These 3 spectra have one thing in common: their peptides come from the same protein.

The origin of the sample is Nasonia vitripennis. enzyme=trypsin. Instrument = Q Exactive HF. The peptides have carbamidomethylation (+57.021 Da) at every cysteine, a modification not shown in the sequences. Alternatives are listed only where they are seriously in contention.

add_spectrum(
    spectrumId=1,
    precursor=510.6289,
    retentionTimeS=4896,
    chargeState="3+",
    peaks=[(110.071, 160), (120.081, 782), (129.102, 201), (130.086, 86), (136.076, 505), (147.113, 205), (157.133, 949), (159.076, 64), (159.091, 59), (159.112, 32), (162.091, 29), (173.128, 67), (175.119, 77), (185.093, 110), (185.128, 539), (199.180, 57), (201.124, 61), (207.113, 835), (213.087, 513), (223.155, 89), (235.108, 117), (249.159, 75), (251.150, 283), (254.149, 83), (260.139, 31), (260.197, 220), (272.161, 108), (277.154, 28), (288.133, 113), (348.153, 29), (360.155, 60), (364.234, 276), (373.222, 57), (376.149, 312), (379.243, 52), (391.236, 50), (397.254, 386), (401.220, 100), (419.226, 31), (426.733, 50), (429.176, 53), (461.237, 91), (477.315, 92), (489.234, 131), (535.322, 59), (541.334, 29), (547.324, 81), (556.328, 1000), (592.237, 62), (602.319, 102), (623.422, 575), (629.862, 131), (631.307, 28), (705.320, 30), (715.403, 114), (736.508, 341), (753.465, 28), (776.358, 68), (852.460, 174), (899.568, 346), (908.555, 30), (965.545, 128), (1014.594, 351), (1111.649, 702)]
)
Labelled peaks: y1 (147.113) | y2 (260.197) | y3 (397.254) | y5 (623.422) | y6 (736.508) | y7 (899.568) | y8 (1014.594) | y9 (1111.649) | y9++ (556.328) | y10++ (629.862) | b2 (185.128) | b3 (272.161) | b4 (419.226) | b6 (631.307) | y1-H2O (129.102) | y1-NH3 (130.086) | y3-H2O (379.243) | y9-H2O++ (547.324) | b3-H2O (254.149) | b4-H2O (401.220) | b7-H2O (776.358) | a2 (157.133) | a4 (391.236) | int AS (159.076) | int PD-CO (185.093) | int SF-CO (207.113) | int PD (213.087) | int LH-CO (223.155) | int SF (235.108) | int YL-CO (249.159) | int LH (251.150) | int YL (277.154) | int FPD (360.155) | int LLH (364.234) | int PDY (376.149) | int LLLH (477.315) | int PDYL (489.234) | int PDYLL (602.319) | int PDYLLL (715.403) | imm. H (110.071) | imm. F (120.081) | imm. Y (136.076)
Call: LASFPDYLLLHLK
Estimated probability: 99%

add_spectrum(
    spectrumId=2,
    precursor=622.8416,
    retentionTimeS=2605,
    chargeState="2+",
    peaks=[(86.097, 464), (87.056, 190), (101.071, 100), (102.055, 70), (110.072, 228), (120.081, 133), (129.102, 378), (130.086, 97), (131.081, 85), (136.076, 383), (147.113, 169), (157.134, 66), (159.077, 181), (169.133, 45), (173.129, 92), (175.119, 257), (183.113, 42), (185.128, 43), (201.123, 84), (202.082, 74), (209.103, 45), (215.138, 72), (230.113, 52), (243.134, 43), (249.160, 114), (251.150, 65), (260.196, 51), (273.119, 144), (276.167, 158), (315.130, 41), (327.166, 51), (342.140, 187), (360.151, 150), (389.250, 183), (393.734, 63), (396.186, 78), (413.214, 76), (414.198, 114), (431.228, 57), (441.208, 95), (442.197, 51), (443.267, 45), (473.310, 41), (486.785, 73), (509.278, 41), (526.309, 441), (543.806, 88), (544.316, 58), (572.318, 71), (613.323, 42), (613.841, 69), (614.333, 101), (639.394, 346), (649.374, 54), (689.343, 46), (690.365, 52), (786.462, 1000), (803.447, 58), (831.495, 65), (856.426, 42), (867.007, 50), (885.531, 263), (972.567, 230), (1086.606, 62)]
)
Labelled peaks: y1 (175.119) | y2 (276.167) | y3 (389.250) | y4 (526.309) | y5 (639.394) | y6 (786.462) | y6++ (393.734) | y7 (885.531) | y7++ (443.267) | y8 (972.567) | y8++ (486.785) | y9 (1086.606) | y9++ (543.806) | y10++ (572.318) | b2 (159.077) | b3 (273.119) | b4 (360.151) | b8 (856.426) | y4-NH3 (509.278) | b4-H2O (342.140) | b5-H2O (441.208) | b5-NH3 (442.197) | a2 (131.081) | prec-H2O++ (613.841) | prec-NH3++ (614.333) | int NS (202.082) | int IT (215.138) | int LH (251.150) | imm. L/I (86.097) | imm. N (87.056) | imm. H (110.072) | imm. F (120.081)
Call: TGNSVFLHITR
Estimated probability: 99%

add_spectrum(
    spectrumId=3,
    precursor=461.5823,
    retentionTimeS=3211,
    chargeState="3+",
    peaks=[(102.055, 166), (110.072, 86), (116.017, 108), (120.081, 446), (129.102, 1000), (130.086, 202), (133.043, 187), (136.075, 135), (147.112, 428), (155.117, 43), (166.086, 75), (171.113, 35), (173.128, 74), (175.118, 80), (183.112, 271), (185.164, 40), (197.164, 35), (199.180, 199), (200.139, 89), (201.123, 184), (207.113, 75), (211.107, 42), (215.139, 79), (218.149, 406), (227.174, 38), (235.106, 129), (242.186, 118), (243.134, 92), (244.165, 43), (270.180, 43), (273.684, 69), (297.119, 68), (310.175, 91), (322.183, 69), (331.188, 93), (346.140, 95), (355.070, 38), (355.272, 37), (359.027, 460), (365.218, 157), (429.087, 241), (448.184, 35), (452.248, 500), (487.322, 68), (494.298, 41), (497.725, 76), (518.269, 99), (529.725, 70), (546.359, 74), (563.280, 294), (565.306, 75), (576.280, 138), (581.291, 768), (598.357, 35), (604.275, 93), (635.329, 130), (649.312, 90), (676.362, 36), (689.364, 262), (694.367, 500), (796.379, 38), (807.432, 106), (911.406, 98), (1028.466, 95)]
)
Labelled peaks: y1 (147.112) | y2 (218.149) | y3 (365.218) | y3++ (183.112) | y4 (452.248) | y5 (581.291) | y6 (694.367) | y9 (1028.466) | y11++ (635.329) | b2 (242.186) | b3 (355.272) | b6 (689.364) | y1-H2O (129.102) | y1-NH3 (130.086) | y2-H2O (200.139) | y2-NH3 (201.123) | y5-H2O (563.280) | y6-H2O (676.362) | int SF-CO (207.113) | int LE-CO (215.139) | int SF (235.106) | int LE (243.134) | int LSSC (448.184) | imm. E (102.055) | imm. F (120.081) | imm. C(cam) (133.043)
Call: IKLSSCLESFAK
Estimated probability: 99%
Another precursor seems to contribute: EVVM[Oxidation]DFMAHYK (3+), giving y2 (310.175) | y4 (518.269) | y5 (649.312) | y6 (796.379) | y7 (911.406)

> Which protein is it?
Ubiquitin carboxyl-terminal hydrolase (100122689, A0A7M7TC85).

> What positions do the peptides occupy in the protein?
TGNSVFLHITR (60-70), IKLSSCLESFAK (512-523), LASFPDYLLLHLK (547-559).

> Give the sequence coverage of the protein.
Sequence coverage: 36/801 residues, 4%.